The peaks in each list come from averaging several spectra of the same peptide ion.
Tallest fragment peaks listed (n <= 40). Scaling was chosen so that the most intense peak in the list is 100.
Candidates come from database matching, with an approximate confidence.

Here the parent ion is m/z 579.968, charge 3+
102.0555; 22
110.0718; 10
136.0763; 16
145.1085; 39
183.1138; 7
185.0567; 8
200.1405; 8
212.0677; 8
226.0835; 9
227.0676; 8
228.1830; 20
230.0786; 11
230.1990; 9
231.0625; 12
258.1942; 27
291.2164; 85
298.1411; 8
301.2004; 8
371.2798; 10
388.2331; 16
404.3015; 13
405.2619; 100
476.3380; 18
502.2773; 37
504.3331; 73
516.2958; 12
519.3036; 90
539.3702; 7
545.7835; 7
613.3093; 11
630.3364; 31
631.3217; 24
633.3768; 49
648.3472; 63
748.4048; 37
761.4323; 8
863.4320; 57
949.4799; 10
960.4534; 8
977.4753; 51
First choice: (+144.10)-LFVEDDNLENNK(+144.10)
Match confidence: 99%
Could also be: none close
PTMs: an iTRAQ 4-plex tag on the N-terminus and an iTRAQ 4-plex tag on K12
Intensity explained: 84%
Order not shown by the fragments: none
Annotation:
291.2164	y1
519.3036	y3
648.3472	y4
761.4323	y5
258.1942	b1
405.2619	b2
504.3331	b3
633.3768	b4
748.4048	b5
863.4320	b6
977.4753	b7
388.2331	y2-NH3
502.2773	y3-NH3
630.3364	y4-H2O
631.3217	y4-NH3
960.4534	b7-NH3
230.1990	a1
476.3380	a3
949.4799	a7
230.0786	internal DN
231.0625	internal DD
102.0555	immonium E
145.1085	whole tag

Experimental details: Sampled organism(s): Plasmodium falciparum. Fragmentation = HCD.